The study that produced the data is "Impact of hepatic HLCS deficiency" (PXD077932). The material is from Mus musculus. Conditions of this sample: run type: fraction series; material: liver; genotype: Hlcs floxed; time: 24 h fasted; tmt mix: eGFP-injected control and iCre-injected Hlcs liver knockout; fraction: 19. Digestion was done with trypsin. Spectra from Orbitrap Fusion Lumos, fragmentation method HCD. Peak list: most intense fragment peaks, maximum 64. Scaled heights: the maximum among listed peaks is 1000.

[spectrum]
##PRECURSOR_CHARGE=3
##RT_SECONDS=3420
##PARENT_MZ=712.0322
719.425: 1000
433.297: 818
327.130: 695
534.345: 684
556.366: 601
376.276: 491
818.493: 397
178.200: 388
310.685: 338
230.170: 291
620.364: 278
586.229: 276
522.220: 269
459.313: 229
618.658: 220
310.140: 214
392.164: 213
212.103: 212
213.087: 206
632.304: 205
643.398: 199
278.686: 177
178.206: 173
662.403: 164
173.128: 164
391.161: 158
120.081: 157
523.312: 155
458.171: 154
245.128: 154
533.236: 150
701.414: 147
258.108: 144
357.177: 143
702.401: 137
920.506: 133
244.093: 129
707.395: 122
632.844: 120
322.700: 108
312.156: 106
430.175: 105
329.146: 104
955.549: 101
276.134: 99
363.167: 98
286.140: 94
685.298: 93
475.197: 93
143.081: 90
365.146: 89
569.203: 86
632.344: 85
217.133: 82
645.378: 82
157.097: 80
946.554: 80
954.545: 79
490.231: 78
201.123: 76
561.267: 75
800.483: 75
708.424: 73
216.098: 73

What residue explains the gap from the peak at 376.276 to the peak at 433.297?
Here the gap is 57.021, a match for glycine (G) with its residue mass of 57.021.

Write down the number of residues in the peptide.
Number of residues: 19.

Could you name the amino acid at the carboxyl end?
Lysine, i.e. K.

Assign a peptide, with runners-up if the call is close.
AAVDAGFVPNDMQVGQTGK[TMT6plex]
Probability: 99%
Could also be: none close

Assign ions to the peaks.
{"y1": 376.276, "y2": 433.297, "y3": 534.345, "y4": 662.403, "y5": 719.425, "y6": 818.493, "y7": 946.554, "b2": 143.081, "b4": 357.177, "b7": 632.304, "y4-NH3": 645.378, "y4-H2O 2+": 322.700, "y5-H2O": 701.414, "y5-NH3": 702.401, "y6-H2O": 800.483, "DAG internal": 244.093, "AGF internal": 276.134, "AVD internal": 286.140, "PND internal": 327.130, "DAGF internal": 391.161, "PNDM internal": 458.171, "PNDMQ internal": 586.229, "PNDMQV internal": 685.298, "Imm-F": 120.081, "tag ion": 230.170}

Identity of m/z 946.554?
The peak at m/z 946.554 is the ion y7, which here means the last 7 residues (QVGQTGK), charge 1+.

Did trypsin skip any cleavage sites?
Missed sites: 0.